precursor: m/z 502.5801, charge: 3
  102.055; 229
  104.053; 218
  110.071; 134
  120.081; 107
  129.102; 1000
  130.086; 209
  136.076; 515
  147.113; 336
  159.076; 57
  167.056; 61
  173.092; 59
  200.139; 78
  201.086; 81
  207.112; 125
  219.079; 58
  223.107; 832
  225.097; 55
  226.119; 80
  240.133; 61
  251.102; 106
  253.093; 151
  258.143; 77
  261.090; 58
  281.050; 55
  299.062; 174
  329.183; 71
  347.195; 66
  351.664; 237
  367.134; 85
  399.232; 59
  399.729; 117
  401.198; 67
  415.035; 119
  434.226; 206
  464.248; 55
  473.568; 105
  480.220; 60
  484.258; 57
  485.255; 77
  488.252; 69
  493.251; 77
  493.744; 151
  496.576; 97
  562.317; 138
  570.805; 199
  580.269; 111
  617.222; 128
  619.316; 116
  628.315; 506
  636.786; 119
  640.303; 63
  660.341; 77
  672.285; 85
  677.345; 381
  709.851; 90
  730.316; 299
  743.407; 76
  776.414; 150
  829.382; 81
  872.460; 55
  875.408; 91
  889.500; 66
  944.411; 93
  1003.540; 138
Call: SYDHNLVDKSAEK 0.99
PTMs: none
Molecular formula: C64H100N18O24
Calculated monoisotopic mass: 1504.7158 Da
Error: +1.8 ppm
Bond coverage: 11 of 12
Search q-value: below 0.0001
From protein: Small ribosomal subunit protein uS10 (rpsJ, Q8A475)
Location: 11-23
Stretches of unproven order: A11-E12
Annotated peaks: 147.11 = y1; 347.20 = y3; 434.23 = y4; 562.32 = y5; 677.35 = y6; 776.41 = y7; 889.50 = y8; 1003.54 = y9; 570.81 = y10^2+; 628.32 = y11^2+; 709.85 = y12^2+; 473.57 = y12^3+; 251.10 = b2; 617.22 = b5; 730.32 = b6; 829.38 = b7; 944.41 = b8; 580.27 = b10^2+; 129.10 = y1-H2O; 130.09 = y1-NH3; 258.14 = y2-H2O; 329.18 = y3-H2O; 872.46 = y8-NH3; 619.32 = y11-H2O^2+; 223.11 = a2; 496.58 = precursor-H2O^3+; 159.08 = SA internal; 173.09 = AE-CO internal; 201.09 = AE internal; 225.10 = DH-CO internal; 253.09 = DH internal; 367.13 = DHN internal; 480.22 = DHNL internal; 102.06 = imm. E; 110.07 = imm. H; 136.08 = imm. Y

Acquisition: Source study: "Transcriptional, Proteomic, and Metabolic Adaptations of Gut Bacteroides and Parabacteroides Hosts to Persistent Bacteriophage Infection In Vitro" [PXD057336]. Proteins were subjected to digestion with trypsin. MS/MS on Orbitrap Exploris 480, fragmentation by HCD.